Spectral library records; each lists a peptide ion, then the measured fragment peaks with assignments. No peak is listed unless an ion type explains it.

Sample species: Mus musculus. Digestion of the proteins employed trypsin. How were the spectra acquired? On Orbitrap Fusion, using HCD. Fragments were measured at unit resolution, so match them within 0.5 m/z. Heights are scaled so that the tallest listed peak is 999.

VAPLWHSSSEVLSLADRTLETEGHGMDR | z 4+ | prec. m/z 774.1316
143.1 230 a2
159.1 105 Imm-W
171.1 186 b2
175.1 169 y1
211.2 125 y3 2+
268.2 103 b3
308.3 138 y5 2+
336.8 138 y6 2+
451.8 134 y8 2+
478.3 148 y4
567.4 107 b5
634.5 101 y17 3+
672.3 158 y6
794.6 309 y14 2+
843.2 743 y23 3+
894.7 848 y16 2+
905.3 440 y24 3+
951.2 489 y17 2+
975.3 999 y26 3+ or b18 2+
1000.7 144 y18 2+
1096.7 115 b20 2+
1152.3 145 y21 2+
1195.8 365 y22 2+
Estimated probability: 99%